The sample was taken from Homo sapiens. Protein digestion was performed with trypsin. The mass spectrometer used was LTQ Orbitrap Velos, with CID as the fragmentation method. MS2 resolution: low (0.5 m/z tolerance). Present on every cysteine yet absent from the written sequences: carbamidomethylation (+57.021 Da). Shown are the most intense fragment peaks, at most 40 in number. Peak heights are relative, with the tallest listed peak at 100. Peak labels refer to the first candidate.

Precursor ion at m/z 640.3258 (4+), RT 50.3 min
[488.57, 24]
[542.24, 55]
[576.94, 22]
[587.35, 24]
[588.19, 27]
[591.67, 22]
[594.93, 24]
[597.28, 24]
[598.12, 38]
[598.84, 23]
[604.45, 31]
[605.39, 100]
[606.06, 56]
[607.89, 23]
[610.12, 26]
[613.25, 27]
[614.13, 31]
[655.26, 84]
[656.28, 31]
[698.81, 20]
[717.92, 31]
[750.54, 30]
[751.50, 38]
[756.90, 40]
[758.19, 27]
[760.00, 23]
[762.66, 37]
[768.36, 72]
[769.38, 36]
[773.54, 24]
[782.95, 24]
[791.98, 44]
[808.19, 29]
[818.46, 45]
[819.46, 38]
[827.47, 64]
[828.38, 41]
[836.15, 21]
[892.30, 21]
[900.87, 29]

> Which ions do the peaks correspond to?
542.24	y4
655.26	y5 +L
768.36	y6 +L
717.92	y12^2
900.87	y15^2 +HTQ
758.19	b6
791.98	b13^2
827.47	b14^2 +A
613.25	b5-NH3
782.95	b13-H2O^2
656.28	y5+i
769.38	y6+i

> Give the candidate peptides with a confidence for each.
HK(+8)ENLQHTQAEEEAHLLTQQR(+10)
How sure: 99%

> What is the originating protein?
Serine/threonine-protein kinase TAO3 (TAOK3, Q9H2K8), residues 585 to 605.

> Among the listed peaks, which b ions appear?
b6, b13 and b14.

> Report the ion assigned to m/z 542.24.
It is y4 at m/z 542.24: the last 4 residues (TQQR), charge 1+.

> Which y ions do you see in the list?
y4, y5, y6, y12 and y15.